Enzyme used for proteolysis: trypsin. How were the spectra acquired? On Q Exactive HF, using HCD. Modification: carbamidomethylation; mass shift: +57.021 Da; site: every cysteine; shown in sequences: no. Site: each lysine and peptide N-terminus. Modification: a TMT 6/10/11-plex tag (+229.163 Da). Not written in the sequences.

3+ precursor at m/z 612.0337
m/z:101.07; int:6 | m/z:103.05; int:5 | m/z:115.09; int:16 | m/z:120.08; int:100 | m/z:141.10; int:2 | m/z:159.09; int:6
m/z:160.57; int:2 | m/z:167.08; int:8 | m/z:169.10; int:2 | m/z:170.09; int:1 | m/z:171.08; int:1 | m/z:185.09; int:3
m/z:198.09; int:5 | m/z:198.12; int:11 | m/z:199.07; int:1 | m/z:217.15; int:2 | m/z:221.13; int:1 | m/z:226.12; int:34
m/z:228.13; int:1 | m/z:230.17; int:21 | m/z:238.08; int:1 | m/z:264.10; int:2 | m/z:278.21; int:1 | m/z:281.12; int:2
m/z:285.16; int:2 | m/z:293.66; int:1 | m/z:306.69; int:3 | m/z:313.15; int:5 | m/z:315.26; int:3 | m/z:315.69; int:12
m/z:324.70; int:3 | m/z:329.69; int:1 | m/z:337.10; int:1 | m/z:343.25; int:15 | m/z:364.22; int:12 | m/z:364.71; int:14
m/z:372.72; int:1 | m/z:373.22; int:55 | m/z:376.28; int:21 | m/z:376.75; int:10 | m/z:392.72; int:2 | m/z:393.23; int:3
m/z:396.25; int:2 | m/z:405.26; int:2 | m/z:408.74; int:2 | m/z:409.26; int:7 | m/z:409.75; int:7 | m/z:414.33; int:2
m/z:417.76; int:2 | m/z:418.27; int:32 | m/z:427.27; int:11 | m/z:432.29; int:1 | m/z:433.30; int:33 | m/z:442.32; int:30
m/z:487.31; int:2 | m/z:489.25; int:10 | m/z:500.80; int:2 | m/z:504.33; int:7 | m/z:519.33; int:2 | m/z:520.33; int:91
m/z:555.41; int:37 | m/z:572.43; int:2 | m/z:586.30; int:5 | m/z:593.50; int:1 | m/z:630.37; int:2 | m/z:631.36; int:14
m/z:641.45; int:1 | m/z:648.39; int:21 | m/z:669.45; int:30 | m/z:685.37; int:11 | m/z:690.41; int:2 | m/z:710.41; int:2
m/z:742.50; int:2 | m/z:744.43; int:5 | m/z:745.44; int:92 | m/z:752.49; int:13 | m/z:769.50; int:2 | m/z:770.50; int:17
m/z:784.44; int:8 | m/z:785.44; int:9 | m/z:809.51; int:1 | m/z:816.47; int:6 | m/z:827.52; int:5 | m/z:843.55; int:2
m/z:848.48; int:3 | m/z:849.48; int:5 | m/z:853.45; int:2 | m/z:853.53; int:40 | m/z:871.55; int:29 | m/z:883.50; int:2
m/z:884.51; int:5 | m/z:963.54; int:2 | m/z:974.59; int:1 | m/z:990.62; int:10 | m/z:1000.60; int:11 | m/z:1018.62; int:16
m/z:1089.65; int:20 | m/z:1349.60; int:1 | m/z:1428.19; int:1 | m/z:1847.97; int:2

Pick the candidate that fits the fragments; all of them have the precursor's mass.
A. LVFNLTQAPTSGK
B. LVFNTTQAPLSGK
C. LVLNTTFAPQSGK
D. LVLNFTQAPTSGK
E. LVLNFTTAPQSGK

Choice C (LVLNTTFAPQSGK). How many b and y ions match? 6 for A, 6 for B, 19 for C, 8 for D and 16 for E.

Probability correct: 0.99
Identified fragments:
* 120.08 = immonium F
* 745.44 = y5
* 520.33 = y3
* 373.22 = y5++
* 853.53 = b6-H2O
* 555.41 = b3
* 226.12 = internal PQ
* 433.30 = y2
* 442.32 = b2
* 669.45 = b4
* 871.55 = b6
* 648.39 = y4
* 230.17 = tag ion
* 376.28 = y1
* 1089.65 = b8
* 770.50 = b5
* 1018.62 = b7
* 343.25 = b1
* 364.71 = y5-NH3++
* 631.36 = y4-NH3
* 752.49 = b5-H2O
* 315.69 = y4-H2O++
* 364.22 = y5-H2O++
* 198.12 = internal PQ-CO
* 1000.60 = b7-H2O
* 990.62 = a7
* 816.47 = y6
* 101.07 = immonium Q
* 313.15 = internal PQS
* 315.26 = a1
* 324.70 = y4++
* 408.74 = y6++
* 169.10 = internal AP
* 414.33 = a2
* 843.55 = a6
* 963.54 = y7
* 217.15 = y2++
* 630.37 = y4-H2O
* 141.10 = internal AP-CO
* 742.50 = a5
* 641.45 = a4
* 228.13 = internal LN